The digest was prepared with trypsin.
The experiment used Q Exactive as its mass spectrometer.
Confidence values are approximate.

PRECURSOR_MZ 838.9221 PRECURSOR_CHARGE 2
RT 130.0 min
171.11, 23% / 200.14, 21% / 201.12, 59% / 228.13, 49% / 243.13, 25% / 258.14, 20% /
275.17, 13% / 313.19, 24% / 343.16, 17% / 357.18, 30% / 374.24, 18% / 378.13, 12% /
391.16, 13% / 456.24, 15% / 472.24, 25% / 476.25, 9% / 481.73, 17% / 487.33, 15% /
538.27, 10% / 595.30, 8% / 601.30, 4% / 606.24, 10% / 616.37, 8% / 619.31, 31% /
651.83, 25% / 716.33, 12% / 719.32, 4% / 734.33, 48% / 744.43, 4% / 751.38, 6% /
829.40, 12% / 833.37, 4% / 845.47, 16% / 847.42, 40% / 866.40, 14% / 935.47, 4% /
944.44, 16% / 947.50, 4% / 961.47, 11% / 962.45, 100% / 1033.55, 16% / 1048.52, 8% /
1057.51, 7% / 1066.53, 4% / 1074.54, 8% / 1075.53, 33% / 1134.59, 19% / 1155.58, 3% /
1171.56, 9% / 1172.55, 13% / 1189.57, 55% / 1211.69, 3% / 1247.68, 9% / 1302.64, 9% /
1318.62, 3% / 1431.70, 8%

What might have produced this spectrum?
DLKDFDLDINLEVAG - very high

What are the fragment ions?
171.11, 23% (int. VA) / 200.14, 21% (?) / 201.12, 59% (a2) / 228.13, 49% (y3-H2O) / 243.13, 25% (int. LE) / 258.14, 20% (?) /
275.17, 13% (?) / 313.19, 24% (?) / 343.16, 17% (int. DIN) / 357.18, 30% (y4-H2O) / 374.24, 18% (?) / 378.13, 12% (int. DFD) /
391.16, 13% (?) / 456.24, 15% (int. LDIN) / 472.24, 25% (b4) / 476.25, 9% (?) / 481.73, 17% (b8++) / 487.33, 15% (?) /
538.27, 10% (b9++) / 595.30, 8% (b10++) / 601.30, 4% (b5-H2O) / 606.24, 10% (?) / 616.37, 8% (?) / 619.31, 31% (b5) /
651.83, 25% (b11++) / 716.33, 12% (b6-H2O) / 719.32, 4% (?) / 734.33, 48% (b6) / 744.43, 4% (?) / 751.38, 6% (?) /
829.40, 12% (b7-H2O) / 833.37, 4% (?) / 845.47, 16% (?) / 847.42, 40% (b7) / 866.40, 14% (?) / 935.47, 4% (?) /
944.44, 16% (b8-H2O) / 947.50, 4% (?) / 961.47, 11% (?) / 962.45, 100% (b8) / 1033.55, 16% (?) / 1048.52, 8% (?) /
1057.51, 7% (b9-H2O) / 1066.53, 4% (?) / 1074.54, 8% (?) / 1075.53, 33% (b9) / 1134.59, 19% (?) / 1155.58, 3% (?) /
1171.56, 9% (b10-H2O) / 1172.55, 13% (b10-NH3) / 1189.57, 55% (b10) / 1211.69, 3% (?) / 1247.68, 9% (?) / 1302.64, 9% (b11) /
1318.62, 3% (?) / 1431.70, 8% (b12)

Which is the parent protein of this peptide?
Complement C3 (LOC106595495, A0A1S3QRL5), residues 1287 to 1301 (other genes whose proteins hold it: 2).